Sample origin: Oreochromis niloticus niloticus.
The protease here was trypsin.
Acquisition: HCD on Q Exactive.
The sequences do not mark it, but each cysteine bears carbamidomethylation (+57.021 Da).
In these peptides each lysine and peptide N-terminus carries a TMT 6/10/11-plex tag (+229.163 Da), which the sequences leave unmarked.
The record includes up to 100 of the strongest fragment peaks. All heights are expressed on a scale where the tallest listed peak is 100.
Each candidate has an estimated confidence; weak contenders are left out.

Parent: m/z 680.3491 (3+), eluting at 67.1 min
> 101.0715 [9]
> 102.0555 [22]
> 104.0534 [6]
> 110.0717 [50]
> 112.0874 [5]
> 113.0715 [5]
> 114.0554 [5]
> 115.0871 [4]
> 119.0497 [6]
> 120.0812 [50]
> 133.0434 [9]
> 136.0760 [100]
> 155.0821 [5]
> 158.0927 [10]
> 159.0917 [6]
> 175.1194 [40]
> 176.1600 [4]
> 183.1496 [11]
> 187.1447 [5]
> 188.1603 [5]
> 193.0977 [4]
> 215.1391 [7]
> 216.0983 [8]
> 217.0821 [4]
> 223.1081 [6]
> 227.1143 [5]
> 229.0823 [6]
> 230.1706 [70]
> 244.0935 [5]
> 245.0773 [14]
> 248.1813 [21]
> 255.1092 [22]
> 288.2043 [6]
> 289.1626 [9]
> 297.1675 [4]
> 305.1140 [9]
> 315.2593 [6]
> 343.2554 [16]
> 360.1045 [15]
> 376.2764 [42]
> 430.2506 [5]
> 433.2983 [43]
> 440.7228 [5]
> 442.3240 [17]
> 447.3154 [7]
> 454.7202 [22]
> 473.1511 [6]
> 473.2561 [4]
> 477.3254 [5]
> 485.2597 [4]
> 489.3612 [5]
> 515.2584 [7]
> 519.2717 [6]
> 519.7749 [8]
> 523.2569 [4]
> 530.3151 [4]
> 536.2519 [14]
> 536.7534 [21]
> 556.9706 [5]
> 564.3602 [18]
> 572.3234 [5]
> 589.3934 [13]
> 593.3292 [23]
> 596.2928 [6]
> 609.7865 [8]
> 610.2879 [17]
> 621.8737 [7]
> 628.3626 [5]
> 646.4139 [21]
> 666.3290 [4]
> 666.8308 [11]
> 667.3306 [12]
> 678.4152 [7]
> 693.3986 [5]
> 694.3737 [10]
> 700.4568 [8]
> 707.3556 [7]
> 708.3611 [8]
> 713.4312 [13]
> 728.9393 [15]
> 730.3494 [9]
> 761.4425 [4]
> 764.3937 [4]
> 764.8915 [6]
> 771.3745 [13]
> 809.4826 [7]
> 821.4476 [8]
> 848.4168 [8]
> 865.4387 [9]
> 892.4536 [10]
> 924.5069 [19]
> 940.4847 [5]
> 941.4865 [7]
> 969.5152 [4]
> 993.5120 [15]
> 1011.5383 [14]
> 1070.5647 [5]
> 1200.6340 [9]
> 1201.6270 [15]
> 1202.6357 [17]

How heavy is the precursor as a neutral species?
Taking the proton mass 1.00728 off the m/z and then multiplying by 3 gives 2038.025 Da.

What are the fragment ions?
376.28 (y1) | 433.30 (y2) | 593.33 (y3) | 297.17 (y3^2) | 694.37 (y4) | 865.44 (y6) | 343.26 (b1) | 442.32 (b2) | 589.39 (b3) | 646.41 (b4) | 809.48 (b5) | 924.51 (b6) | 1011.54 (b7) | 848.42 (y6-NH3) | 315.26 (a1) | 120.08 (Imm-F) | 133.04 (Imm-C(cam)) | 136.08 (Imm-Y) | 230.17 (whole tag)

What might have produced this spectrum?
LVFGYDSYGNTCGK
Certainty: 99%

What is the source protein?
Choline transporter-like protein (SLC44A1, I3KB86), residues 53 to 66.

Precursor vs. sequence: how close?
The error is +0.9 ppm, given a calculated m/z of 680.3485.

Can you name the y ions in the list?
y1, y2, y3, y4 and y6.

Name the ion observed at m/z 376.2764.
m/z 376.2764 is labelled y1, which refers to the last residue (K), charge 1+.